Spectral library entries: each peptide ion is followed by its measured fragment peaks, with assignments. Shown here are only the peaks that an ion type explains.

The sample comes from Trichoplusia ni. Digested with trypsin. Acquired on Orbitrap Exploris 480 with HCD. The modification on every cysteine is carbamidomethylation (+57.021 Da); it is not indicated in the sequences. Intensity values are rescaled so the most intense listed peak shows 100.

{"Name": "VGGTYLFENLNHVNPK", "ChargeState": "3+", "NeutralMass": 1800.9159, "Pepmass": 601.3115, "peak_list": {"120.081": [100, "imm F"],"129.102": [44, "a2"],"130.086": [12, "y1-NH3"],"136.076": [61, "imm Y"],"147.113": [17, "y1"],"157.097": [24, "b2"],"214.118": [9, "b3"],"216.098": [10, "int(GGT)"],"244.165": [31, "y2"],"297.155": [7, "b4-H2O"],"358.209": [17, "y3"],"457.277": [11, "y4"],"594.335": [12, "y5"],"606.311": [19, "y10^2"],"662.853": [12, "y11^2"],"708.382": [13, "y6"],"935.510": [19, "y8"],"1064.551": [17, "y9"],"1194.582": [7, "y10-NH3"],"1211.610": [25, "y10"],"1324.697": [9, "y11"]}}
Confidence in the match: 99%

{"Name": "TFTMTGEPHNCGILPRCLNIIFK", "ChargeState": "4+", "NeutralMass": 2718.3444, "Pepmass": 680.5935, "peak_list": {"120.081": [32, "imm F"],"129.102": [11, "y1-H2O"],"130.086": [8, "y1-NH3"],"147.113": [16, "y1"],"159.076": [4, "int(TG)"],"205.100": [14, "int(TM-CO)"],"207.124": [2, "int(PH-CO)"],"221.128": [100, "a2"],"233.095": [10, "int(TM)"],"235.119": [7, "int(PH)"],"249.123": [25, "b2"],"276.170": [3, "y2-H2O"],"288.118": [4, "int(TGE)"],"294.181": [24, "y2"],"332.161": [5, "b3-H2O"],"350.171": [6, "b3"],"407.264": [4, "y3"],"618.999": [5, "y15^3"],"641.321": [2, "int(PRCLN)"],"651.351": [24, "y16^3"],"713.372": [3, "y18^3"],"713.706": [6, "y18^3 13C"],"722.430": [2, "y12^2"],"747.055": [16, "y19^3"],"754.403": [3, "int(PRCLNI)"],"790.737": [5, "y20^3"],"802.445": [3, "y13^2"],"802.948": [4, "y13^2 13C"],"824.418": [8, "y21^3"],"859.466": [10, "y14^2"],"927.993": [5, "y15^2"],"1069.557": [6, "y18^2"],"1120.078": [7, "y19^2"],"1160.661": [3, "y9"]}}
Confidence in the match: 99%

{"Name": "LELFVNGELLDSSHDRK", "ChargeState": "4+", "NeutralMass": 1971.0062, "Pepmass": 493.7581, "peak_list": {"120.081": [64, "imm F"],"129.102": [12, "y1-H2O"],"130.086": [6, "y1-NH3"],"147.113": [7, "y1"],"159.076": [7, "int(GE-CO)"],"172.072": [12, "int(NG)"],"187.071": [17, "int(GE)"],"199.180": [27, "int(LL-CO)"],"215.139": [54, "a2"],"219.149": [16, "int(FV-CO)"],"227.175": [11, "int(LL)"],"233.165": [27, "int(LF-CO)"],"243.134": [99, "b2"],"247.144": [9, "int(FV)"],"261.160": [17, "int(LF)"],"300.156": [11, "int(GEL)"],"301.114": [9, "int(NGE)"],"303.214": [26, "y2"],"321.670": [8, "y5^2"],"342.203": [9, "int(LLD)"],"356.217": [64, "b3"],"365.185": [46, "y6^2"],"390.201": [14, "int(ELF)"],"413.694": [8, "y7-H2O^2"],"418.240": [12, "y3"],"422.699": [80, "y7^2"],"470.235": [10, "y8-H2O^2"],"475.290": [20, "a4"],"479.241": [100, "y8^2"],"489.270": [12, "int(ELFV)"],"503.285": [21, "b4"],"535.783": [72, "y9^2"],"555.300": [16, "y4"],"591.301": [11, "y10-H2O^2"],"600.307": [9, "y10^2"],"602.358": [6, "b5"],"628.817": [20, "y11^2"],"642.331": [19, "y5"],"677.326": [12, "y12-NH3^2"],"685.837": [8, "y12^2"],"726.367": [11, "y13-H2O^2"],"729.364": [57, "y6"],"799.901": [7, "y14-H2O^2"],"826.381": [9, "y7-H2O"],"844.390": [79, "y7"],"957.475": [20, "y8"],"1070.560": [11, "y9"]}}
Confidence in the match: 99%

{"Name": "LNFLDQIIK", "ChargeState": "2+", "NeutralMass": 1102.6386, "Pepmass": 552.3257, "peak_list": {"120.081": [40, "imm F"],"129.102": [31, "y1-H2O"],"130.086": [23, "y1-NH3"],"147.113": [42, "y1"],"200.139": [27, "a2"],"211.107": [42, "b2-NH3"],"228.134": [100, "b2"],"229.118": [3, "int(LD)"],"233.165": [12, "int(FL-CO)"],"234.123": [17, "int(NF-CO)"],"242.150": [6, "int(QI)"],"242.187": [4, "y2-H2O"],"244.092": [35, "int(DQ)"],"260.196": [34, "y2"],"261.159": [12, "int(FL)"],"262.118": [9, "int(NF)"],"357.176": [51, "int(LDQ)"],"373.280": [20, "y3"],"375.202": [22, "b3"],"376.186": [7, "int(FLD)"],"470.260": [18, "int(LDQI)"],"483.328": [5, "y4-H2O"],"484.312": [12, "y4-NH3"],"501.339": [21, "y4"],"504.244": [28, "int(FLDQ)"],"599.335": [4, "y5-NH3"],"616.366": [79, "y5"],"703.374": [3, "a6"],"714.347": [8, "b6-NH3"],"729.451": [59, "y6"],"731.371": [8, "b6"],"876.519": [92, "y7"],"973.534": [19, "y8-NH3"],"990.559": [42, "y8"]}}
Confidence in the match: 99%